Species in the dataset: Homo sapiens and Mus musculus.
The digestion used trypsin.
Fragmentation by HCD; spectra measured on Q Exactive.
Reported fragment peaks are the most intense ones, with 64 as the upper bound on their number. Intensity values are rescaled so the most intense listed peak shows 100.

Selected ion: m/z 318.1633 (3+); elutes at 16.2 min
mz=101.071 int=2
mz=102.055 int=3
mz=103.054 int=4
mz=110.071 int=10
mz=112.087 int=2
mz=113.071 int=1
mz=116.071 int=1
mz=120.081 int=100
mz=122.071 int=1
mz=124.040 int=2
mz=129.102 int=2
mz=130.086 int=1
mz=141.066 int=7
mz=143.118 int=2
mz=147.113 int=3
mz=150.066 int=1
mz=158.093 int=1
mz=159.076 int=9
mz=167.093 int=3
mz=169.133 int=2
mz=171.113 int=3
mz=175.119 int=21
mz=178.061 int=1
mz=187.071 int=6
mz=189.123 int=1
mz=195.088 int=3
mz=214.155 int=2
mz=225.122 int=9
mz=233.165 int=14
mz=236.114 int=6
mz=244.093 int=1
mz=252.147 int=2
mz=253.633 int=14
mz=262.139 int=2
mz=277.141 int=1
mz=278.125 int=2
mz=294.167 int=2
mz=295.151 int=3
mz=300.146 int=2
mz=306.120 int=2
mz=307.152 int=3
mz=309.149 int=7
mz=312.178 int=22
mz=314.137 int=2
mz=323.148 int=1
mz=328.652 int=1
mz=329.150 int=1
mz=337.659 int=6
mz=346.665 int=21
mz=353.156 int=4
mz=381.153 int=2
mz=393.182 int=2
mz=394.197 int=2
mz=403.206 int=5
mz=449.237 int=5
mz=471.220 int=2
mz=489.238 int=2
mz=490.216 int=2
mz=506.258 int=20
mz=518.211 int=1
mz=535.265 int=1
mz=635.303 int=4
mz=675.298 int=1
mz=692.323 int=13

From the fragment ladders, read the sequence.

Neutral mass 951.468 Da (precursor m/z 318.1633, 3+).

Starting from water plus a proton (19.018), the y series reads from the C-terminus:
y1 175.119: +156.101 = R
y2 312.178: +137.059 = H
y3 449.237: +137.059 = H
y4 506.258: +57.021 = G
y5 635.303: +129.045 = E
y6 692.323: +57.020 = G
Subtracting the last y ion from MH+: 260.15 = a gap that could be F + L/I

Together the steps give {260.15}GEGHHR, with each open stretch written as its mass.

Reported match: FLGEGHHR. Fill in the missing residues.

The gap of 260.15 is FL, calculated 260.152.
Whole peptide: calculated 951.467 Da, measured 951.468.

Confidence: almost certain
Ion assignments: y1 175.119; y2 312.178; y3 449.237; y3^2 225.122; y4 506.258; y4^2 253.633; y5 635.303; y6 692.323; y6^2 346.665; y7^2 403.206; y1-NH3 158.093; y2-H2O 294.167; y2-NH3 295.151; y5-H2O^2 309.149; y6-NH3 675.298; y6-H2O^2 337.659; a2 233.165; int(LG-CO) 143.118; int(GE-CO) 159.076; int(GH-CO) 167.093; int(LG) 171.113; int(GE) 187.071; int(GH) 195.088; int(GEG) 244.093; int(GEGH) 381.153; Imm-E 102.055; Imm-H 110.071; Imm-R-NH3 112.087; Imm-F 120.081